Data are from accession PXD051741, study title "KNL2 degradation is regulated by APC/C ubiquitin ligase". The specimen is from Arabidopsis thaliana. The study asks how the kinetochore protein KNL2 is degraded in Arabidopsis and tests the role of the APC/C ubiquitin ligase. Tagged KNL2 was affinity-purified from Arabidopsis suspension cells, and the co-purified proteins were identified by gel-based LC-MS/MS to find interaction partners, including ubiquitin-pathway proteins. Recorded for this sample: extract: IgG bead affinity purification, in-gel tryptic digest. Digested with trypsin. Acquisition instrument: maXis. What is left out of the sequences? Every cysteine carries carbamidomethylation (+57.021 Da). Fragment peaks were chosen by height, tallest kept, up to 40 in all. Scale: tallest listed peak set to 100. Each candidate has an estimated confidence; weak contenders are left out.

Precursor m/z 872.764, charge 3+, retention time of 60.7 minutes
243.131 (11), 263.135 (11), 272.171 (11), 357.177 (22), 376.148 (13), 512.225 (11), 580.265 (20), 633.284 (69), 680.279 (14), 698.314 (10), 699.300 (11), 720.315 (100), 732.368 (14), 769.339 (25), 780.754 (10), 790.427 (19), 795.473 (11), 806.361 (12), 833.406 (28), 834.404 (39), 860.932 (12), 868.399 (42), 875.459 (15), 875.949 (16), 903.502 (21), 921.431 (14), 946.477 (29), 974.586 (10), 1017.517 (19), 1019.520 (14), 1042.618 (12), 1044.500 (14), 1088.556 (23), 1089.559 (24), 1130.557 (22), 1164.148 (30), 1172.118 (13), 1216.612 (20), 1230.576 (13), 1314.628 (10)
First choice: (+42.01)-SINPDEAVAYGAAVQAAILSGEGNEK
P(correct): 35%
Alternative assignments: none in contention
Fragment annotation: 243.131: b2, 357.177: b3, 633.284: y6, 680.279: b6-H2O, 720.315: y7, 769.339: b7, 833.406: y8, 868.399: b8, 921.431: b9-H2O, 946.477: y9, 1017.517: y10, 1088.556: y11, 1089.559: y11 isotope, 1130.557: y23^2+, 1216.612: y12, 1230.576: b12